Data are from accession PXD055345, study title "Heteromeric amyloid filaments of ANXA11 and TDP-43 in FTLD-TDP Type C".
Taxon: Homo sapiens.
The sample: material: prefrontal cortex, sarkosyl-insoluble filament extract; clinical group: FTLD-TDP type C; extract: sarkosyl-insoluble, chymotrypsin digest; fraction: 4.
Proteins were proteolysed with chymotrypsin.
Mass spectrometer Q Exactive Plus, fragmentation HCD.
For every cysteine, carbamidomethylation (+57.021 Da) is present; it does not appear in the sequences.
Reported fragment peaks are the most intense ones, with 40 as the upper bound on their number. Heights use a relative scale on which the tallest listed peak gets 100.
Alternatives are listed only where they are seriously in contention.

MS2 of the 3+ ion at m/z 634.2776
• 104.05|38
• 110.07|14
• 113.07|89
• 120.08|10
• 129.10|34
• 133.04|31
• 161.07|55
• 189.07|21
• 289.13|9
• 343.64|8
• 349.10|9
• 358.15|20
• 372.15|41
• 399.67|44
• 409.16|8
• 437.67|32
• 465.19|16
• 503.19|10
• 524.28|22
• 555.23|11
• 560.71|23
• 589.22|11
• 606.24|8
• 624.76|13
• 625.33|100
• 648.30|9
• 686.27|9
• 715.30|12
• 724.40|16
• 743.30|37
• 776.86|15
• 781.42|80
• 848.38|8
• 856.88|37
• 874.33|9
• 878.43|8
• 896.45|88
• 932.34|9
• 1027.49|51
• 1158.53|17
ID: GMCKEHMMDGVTTRTF, probability 99%
Modifications: only the fixed ones; Monoisotopic mass: 1899.8100 Da; Mass error: +0.5 ppm; Explained intensity: 76%; Bond coverage: 10 of 15; Protein match: Protein kinase C alpha type (PRKCA, P17252); Residues: 483-498; Organism: Homo sapiens; Precursor neutral mass: 1899.811 Da; Residues the ladder does not order: G1-M2, K4-E5, T13-F16
Marked peaks:
* 104.05 = Imm-M
* 110.07 = Imm-H
* 120.08 = Imm-F
* 133.04 = Imm-C(cam)
* 161.07 = a2
* 189.07 = b2
* 289.13 = internal CK
* 349.10 = b3
* 372.15 = b6++
* 437.67 = b7++
* 503.19 = b8++
* 524.28 = y4
* 555.23 = internal CKEH
* 560.71 = b9++
* 589.22 = b10++
* 606.24 = b5
* 625.33 = y5
* 648.30 = y11++
* 715.30 = a6
* 724.40 = y6
* 743.30 = b6
* 776.86 = y13++
* 781.42 = y7
* 856.88 = y14++
* 874.33 = b7
* 878.43 = y8-H2O
* 896.45 = y8
* 1027.49 = y9
* 1158.53 = y10